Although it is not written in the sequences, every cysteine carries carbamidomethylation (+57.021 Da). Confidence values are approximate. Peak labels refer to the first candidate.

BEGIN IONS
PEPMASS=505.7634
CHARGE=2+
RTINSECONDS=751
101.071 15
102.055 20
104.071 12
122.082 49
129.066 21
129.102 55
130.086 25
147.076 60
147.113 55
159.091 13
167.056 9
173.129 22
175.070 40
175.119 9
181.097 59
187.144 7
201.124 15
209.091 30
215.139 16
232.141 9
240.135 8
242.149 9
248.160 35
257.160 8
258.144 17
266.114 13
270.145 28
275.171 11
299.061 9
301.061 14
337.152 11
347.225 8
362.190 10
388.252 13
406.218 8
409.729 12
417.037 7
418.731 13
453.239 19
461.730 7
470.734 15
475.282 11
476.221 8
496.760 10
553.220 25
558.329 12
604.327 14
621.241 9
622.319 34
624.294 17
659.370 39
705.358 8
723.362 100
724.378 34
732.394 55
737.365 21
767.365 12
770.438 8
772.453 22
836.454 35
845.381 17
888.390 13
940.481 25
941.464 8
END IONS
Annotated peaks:
  101.071 immonium Q
  129.102 y1-H2O
  130.086 y1-NH3
  147.076 a2
  147.113 y1
  175.070 b2
  248.160 y2
  270.145 b3-H2O
  347.225 y3
  362.190 y6^2
  409.729 y7-H2O^2
  418.731 y7^2
  453.239 y8-H2O^2
  475.282 y4
  496.760 prec-H2O^2
  622.319 y5
  659.370 y6-CH4SO
  705.358 y6-H2O
  723.362 y6
  772.453 y7-CH4SO
  836.454 y7
Leading candidate: SSLTM(+15.99)QVTK
Estimated confidence: 99%
Other candidates: none close
Modifications: oxidation on M5
Molecular formula: C41H75N11O16S
Monoisotopic mass: 1009.5114 Da
Precursor error: +0.8 ppm
Share of listed intensity explained: 47%
Backbone bonds with an ion: 7 of 8
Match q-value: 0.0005
Protein: Putative aldehyde dehydrogenase DhaS (dhaS, O34660)
Position in protein: 2-10
Taxon: Bacillus subtilis
Measured neutral mass: 1009.512 Da

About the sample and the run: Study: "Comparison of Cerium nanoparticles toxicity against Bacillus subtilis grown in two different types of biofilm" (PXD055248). The sample was obtained from Bacillus subtilis. Experimental condition: strain: NCIB3610. Digestion of the proteins employed trypsin. Spectra were acquired on Q Exactive.